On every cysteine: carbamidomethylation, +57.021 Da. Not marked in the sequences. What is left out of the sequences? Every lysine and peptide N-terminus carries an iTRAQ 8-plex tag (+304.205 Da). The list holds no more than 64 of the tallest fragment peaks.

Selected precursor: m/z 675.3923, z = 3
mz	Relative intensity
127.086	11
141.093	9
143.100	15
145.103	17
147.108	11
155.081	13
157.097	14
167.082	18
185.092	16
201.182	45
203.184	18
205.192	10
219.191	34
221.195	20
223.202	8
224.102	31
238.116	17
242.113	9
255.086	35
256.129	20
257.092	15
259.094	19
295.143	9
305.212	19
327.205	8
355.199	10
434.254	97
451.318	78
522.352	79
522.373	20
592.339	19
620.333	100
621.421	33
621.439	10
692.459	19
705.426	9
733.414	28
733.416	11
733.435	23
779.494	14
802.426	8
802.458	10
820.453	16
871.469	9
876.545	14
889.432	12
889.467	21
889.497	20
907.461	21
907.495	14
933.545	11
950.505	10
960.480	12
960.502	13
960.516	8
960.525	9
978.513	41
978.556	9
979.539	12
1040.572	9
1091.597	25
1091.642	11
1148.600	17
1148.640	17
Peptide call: EWISSALGPSAVAK, high, 99%
PTMs: only the fixed ones
Explained peaks: 127.086 (int(GP-CO)), 155.081 (int(GP)), 157.097 (int(PS-CO)), 167.082 (int(PS-H2O)), 185.092 (int(PS)), 224.102 (int(GPS-H2O)), 238.116 (int(PSA-H2O)), 242.113 (int(GPS)), 256.129 (int(PSA)), 305.212 (intact tag), 355.199 (int(LGPS)), 434.254 (b1), 451.318 (y1), 522.352 (y2), 592.339 (a2), 620.333 (b2), 621.421 (y3), 692.459 (y4), 705.426 (a3), 733.416 (b3), 779.494 (y5), 802.426 (b4-H2O), 820.453 (b4), 876.545 (y6), 889.467 (b5-H2O), 907.495 (b5), 960.516 (b6-H2O), 978.513 (b6), 1091.597 (b7), 1148.640 (b8)

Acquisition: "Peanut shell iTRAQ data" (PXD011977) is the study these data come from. Sample origin: Arachis hypogaea. Experimental condition: run type: fraction series; material: shell; extract: high-pH reversed-phase peptide fraction; itraq channels: mixed treatment conditions. The protease here was trypsin. Spectrometer: TripleTOF 5600.